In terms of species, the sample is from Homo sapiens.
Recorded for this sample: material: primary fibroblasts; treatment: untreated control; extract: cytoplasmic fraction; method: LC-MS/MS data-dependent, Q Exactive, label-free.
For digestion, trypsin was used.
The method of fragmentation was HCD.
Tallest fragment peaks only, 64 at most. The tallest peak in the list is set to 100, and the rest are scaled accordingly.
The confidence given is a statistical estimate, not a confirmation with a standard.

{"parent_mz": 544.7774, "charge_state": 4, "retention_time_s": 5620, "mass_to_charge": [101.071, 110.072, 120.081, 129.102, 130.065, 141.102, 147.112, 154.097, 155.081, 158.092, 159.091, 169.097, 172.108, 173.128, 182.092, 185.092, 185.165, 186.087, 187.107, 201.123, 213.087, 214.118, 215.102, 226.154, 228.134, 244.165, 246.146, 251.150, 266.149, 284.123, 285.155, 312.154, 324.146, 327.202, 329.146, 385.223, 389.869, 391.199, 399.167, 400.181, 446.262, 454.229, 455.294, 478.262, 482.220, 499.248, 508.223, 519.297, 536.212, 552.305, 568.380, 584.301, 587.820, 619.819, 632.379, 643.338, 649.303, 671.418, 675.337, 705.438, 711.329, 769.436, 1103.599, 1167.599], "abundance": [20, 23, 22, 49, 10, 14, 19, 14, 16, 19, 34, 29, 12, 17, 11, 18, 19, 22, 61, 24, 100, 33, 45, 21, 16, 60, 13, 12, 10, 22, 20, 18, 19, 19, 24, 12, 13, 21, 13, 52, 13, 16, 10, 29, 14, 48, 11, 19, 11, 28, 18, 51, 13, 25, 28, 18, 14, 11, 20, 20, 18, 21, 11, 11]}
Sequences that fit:
  VDVNAPDVQAPDWHLKM(ox)PK (confidence 0.99)
Modifications: oxidation on M17; Mass error: +1.0 ppm; Share of listed intensity explained: 64%; Backbone bonds with an ion: 12 of 18; From protein: Neuroblast differentiation-associated protein AHNAK (AHNAK, Q09666); Precursor neutral mass: 2175.080 Da
Ion assignments:
  101.07 immonium Q
  110.07 immonium H
  129.10 y1-H2O
  147.11 y1
  159.09 immonium W
  187.11 a2
  215.10 b2
  226.15 y2-H2O
  244.17 y2
  284.12 APD internal
  285.16 VNA internal
  312.15 PDV internal
  327.20 y3-CH4SO
  329.15 DVN internal
  385.22 y6 2+
  389.87 y9 3+
  391.20 y3
  399.17 PDW internal
  400.18 DVNA internal
  446.26 y7-CH4SO 2+
  455.29 y4-CH4SO
  478.26 y7 2+
  482.22 b5-NH3
  499.25 b5
  519.30 y4
  552.31 y9-CH4SO 2+
  568.38 y5-CH4SO
  584.30 y9 2+
  587.82 y10-CH4SO 2+
  619.82 y10 2+
  632.38 y5
  675.34 y11-NH3 2+
  705.44 y6-CH4SO
  711.33 b7
  769.44 y6
  1103.60 y9-CH4SO
  1167.60 y9